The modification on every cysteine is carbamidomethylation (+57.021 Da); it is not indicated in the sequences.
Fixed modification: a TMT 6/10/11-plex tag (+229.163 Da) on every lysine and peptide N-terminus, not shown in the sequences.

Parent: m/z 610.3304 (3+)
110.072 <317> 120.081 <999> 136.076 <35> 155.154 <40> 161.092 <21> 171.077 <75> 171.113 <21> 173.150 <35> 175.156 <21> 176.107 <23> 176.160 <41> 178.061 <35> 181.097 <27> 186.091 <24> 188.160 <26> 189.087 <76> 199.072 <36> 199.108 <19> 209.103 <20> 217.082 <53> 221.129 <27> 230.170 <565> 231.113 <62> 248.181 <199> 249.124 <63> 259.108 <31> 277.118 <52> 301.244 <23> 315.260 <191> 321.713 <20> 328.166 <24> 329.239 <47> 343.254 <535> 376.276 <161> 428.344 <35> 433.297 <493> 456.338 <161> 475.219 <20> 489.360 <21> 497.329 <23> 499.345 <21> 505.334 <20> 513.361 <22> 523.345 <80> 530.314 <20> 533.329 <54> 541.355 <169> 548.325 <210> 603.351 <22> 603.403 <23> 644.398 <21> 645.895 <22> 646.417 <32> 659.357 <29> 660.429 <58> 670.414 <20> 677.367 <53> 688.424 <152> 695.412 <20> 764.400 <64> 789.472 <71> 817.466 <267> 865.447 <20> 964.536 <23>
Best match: LPTFEFTSEN(deam)GK (prob. 0.99)
Mods: deamidation on N10
Monoisotopic mass: 1827.9660 Da
Precursor mass error: +1.8 ppm
Intensity explained: 77%
Backbone bonds with an ion: 10 of 11
Protein match: Plasmepsin II (PMII, Q8I6V3)
Residues: 378-389
Organism: Plasmodium falciparum
Observed mass: 1827.969 Da
Residues whose order the peaks leave open: P2-T3
Assignments: imm F (120.081) | int(TS-CO) (161.092) | int(TS-H2O) (171.077) | int(PT-CO) (171.113) | int(PT-H2O) (181.097) | int(TS) (189.087) | int(SE-H2O) (199.072) | int(PT) (199.108) | int(SE) (217.082) | int(TF-CO) (221.129) | intact tag (230.170) | int(TF-H2O) (231.113) | int(TF) (249.124) | int(FE-H2O) (259.108) | int(FE) (277.118) | a1+ (315.260) | b1+ (343.254) | y1+ (376.276) | y2+ (433.297) | int(PTFE) (475.219) | a3+ (513.361) | b3-H2O+ (523.345) | y3-H2O+ (530.314) | b3+ (541.355) | y3+ (548.325) | y4-H2O+ (659.357) | a4+ (660.429) | b4-H2O+ (670.414) | y4+ (677.367) | b4+ (688.424) | y5+ (764.400) | a5+ (789.472) | b5+ (817.466) | y6+ (865.447) | b6+ (964.536)

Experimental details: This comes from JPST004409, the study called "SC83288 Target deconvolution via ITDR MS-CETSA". Sample origin: Plasmodium falciparum. Target deconvolution of the antimalarial compound SC83288 in live Plasmodium falciparum using isothermal dose-response mass spectrometry cellular thermal shift assay (ITDR-MS-CETSA). Cells were treated with a 10-point drug concentration range plus DMSO, heated at one of four temperatures (37, 50, 55, 60 °C), and the dose series was multiplexed by TMT labelling and split into 20 high-pH fractions per temperature. Conditions of this sample: run type: fraction series; material: live cells; treatment: SC83288 dose series and vehicle (DMSO); thermal challenge temperature: 37 °C; TMT channels: 10-point SC83288 concentration range and DMSO; fraction: 8. The digesting enzyme was trypsin. Measured on Q Exactive (HCD).